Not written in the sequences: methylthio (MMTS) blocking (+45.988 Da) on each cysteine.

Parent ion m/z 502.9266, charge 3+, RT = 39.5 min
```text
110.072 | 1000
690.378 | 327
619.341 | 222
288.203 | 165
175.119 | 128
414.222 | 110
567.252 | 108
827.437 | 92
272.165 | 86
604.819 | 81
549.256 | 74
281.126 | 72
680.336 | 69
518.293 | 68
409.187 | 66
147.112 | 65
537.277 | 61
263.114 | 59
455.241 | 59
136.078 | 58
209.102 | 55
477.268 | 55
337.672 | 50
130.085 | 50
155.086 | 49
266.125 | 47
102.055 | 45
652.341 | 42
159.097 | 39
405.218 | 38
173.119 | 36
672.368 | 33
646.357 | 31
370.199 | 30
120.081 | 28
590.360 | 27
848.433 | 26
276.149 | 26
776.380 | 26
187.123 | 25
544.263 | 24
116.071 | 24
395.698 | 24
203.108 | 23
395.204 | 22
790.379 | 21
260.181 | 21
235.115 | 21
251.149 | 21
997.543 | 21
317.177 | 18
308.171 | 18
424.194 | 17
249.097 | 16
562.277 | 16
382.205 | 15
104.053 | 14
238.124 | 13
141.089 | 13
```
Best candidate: [Acetyl]-THQTGIHATTELR (99%)
Modified residues: acetylation on the N-terminus
Chemical formula: C63H103N21O22
Precursor mass error: -0.5 ppm
Explained intensity: 73%
Backbone bonds with an ion: 11 of 12
Protein's organism: Gallus gallus
Precursor neutral mass: 1505.758 Da
Explained peaks:
```text
110.072 | 1000 [imm. H]
690.378 | 327 [y6]
619.341 | 222 [y5]
288.203 | 165 [y2]
175.119 | 128 [y1]
414.222 | 110 [y7^2]
567.252 | 108 [b5]
827.437 | 92 [y7]
272.165 | 86 [unassigned]
604.819 | 81 [y11-18^2]
549.256 | 74 [unassigned]
281.126 | 72 [b2]
680.336 | 69 [b6]
518.293 | 68 [y4]
409.187 | 66 [b3]
147.112 | 65 [unassigned]
537.277 | 61 [unassigned]
263.114 | 59 [b2-18]
455.241 | 59 [y12^3]
136.078 | 58 [unassigned]
209.102 | 55 [internal-HA]
477.268 | 55 [unassigned]
337.672 | 50 [unassigned]
130.085 | 50 [unassigned]
155.086 | 49 [unassigned]
266.125 | 47 [internal-HQ]
102.055 | 45 [imm. E]
652.341 | 42 [a6]
159.097 | 39 [unassigned]
405.218 | 38 [y7-18^2]
173.119 | 36 [unassigned]
672.368 | 33 [y6-18]
646.357 | 31 [unassigned]
370.199 | 30 [unassigned]
120.081 | 28 [unassigned]
590.360 | 27 [unassigned]
848.433 | 26 [unassigned]
276.149 | 26 [unassigned]
776.380 | 26 [unassigned]
187.123 | 25 [unassigned]
544.263 | 24 [unassigned]
116.071 | 24 [a1]
395.698 | 24 [unassigned]
203.108 | 23 [unassigned]
395.204 | 22 [unassigned]
790.379 | 21 [unassigned]
260.181 | 21 [unassigned]
235.115 | 21 [unassigned]
251.149 | 21 [internal-IH]
997.543 | 21 [y9]
317.177 | 18 [unassigned]
308.171 | 18 [internal-GIH]
424.194 | 17 [internal-HQTG]
249.097 | 16 [unassigned]
562.277 | 16 [unassigned]
382.205 | 15 [unassigned]
104.053 | 14 [unassigned]
238.124 | 13 [unassigned]
141.089 | 13 [unassigned]
```

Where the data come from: Sample origin: Gallus gallus. Conditions of this sample: strain: specific-pathogen-free White Leghorn; material: spleen; time: 4 days post-infection. Enzyme used for proteolysis: trypsin. The measurements were made on Q Exactive.